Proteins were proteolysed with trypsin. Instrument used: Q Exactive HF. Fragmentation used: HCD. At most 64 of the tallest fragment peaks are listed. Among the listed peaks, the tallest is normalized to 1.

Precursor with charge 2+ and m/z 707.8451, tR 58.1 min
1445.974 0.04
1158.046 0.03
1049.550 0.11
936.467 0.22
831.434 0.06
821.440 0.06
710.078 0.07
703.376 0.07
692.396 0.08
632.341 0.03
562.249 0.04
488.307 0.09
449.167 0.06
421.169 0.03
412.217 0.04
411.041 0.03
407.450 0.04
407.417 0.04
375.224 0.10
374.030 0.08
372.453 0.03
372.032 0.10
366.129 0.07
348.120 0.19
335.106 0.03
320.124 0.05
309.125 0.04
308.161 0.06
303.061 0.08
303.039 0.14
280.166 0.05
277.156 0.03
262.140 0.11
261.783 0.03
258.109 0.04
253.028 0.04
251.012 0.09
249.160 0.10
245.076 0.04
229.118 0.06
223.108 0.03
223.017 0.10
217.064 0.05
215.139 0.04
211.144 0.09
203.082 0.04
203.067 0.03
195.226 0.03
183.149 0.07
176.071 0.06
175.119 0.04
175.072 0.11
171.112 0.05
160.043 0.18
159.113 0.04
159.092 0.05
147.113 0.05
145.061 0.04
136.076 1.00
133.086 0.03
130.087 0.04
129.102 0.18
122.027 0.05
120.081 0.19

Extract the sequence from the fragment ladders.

The uncharged mass of the precursor at m/z 707.8451 (2+) is 1413.676 Da.

y ions read from the C-terminal end; the starting point is water plus a proton (19.018):
y1 147.113: +128.095 = K
y2 262.140: +115.027 = D
y3 375.224: +113.084 = L/I
y4 488.307: +113.083 = L/I
y6 692.396: +204.089 = tentatively F + G, order unknown
y7 821.440: +129.044 = E
y8 936.467: +115.027 = D
y9 1049.550: +113.083 = L/I
Intact peptide (MH+) less the final y ion: 365.13 = a gap (residues unknown)

b series | from N-terminus | start H+ (1.007):
b2 203.067: +202.060 = tentatively A + M, or C + V, or D + S, order unknown
b3 366.129: +163.062 = Y

Together the steps give [202.060]YLDE[204.089]LLDK, with each open stretch written as its mass. Read L as L or I.

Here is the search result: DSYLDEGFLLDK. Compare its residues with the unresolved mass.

DS accounts for the 202.060 gap (calc. 202.059).
GF accounts for the 204.089 gap (calc. 204.090).
Calculated mass 1413.666 Da; observed 1413.676 Da.

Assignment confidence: 0.99
Peak annotations: 120.081 = imm F, 129.102 = y1-H2O, 130.087 = y1-NH3, 136.076 = imm Y, 147.113 = y1, 175.072 = a2, 203.067 = b2, 229.118 = internal LD, 245.076 = internal DE, 249.160 = internal YL-CO, 262.140 = y2, 277.156 = internal YL, 348.120 = b3-H2O, 366.129 = b3, 375.224 = y3, 449.167 = internal DEGF, 488.307 = y4, 692.396 = y6, 821.440 = y7, 936.467 = y8, 1049.550 = y9